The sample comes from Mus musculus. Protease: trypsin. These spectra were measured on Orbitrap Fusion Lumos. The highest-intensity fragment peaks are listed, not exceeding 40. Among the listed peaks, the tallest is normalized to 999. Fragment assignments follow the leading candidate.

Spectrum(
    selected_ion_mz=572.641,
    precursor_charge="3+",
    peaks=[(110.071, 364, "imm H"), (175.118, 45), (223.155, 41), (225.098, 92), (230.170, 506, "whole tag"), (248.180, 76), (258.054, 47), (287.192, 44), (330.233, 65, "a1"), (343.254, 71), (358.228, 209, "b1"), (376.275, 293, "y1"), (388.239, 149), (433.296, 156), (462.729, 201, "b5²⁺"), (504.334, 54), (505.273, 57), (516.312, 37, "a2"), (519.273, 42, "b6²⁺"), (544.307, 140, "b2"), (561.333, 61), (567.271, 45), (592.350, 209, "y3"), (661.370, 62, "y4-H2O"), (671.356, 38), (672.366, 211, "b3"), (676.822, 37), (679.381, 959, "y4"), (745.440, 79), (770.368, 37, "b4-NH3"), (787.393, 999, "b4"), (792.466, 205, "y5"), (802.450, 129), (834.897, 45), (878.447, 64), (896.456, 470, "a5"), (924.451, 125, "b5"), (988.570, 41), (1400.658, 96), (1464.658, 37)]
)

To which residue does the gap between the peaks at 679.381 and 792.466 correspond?
The interval measures 113.085 and matches leucine or isoleucine (L/I), residue mass 113.084.

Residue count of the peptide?
It contains 10 residues.

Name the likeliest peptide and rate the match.
#1 [TMT6plex]-QWQDHISSEK[TMT6plex] | firm, 99%

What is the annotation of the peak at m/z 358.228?
Ion: b1. m/z: 358.228. Corresponds to the first residue (Q), charge 1+.

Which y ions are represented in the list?
y1, y3, y4 and y5.

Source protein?
C3H1-type domain-containing protein (Zc3h7a, Q3UBH9), residues 870 to 879.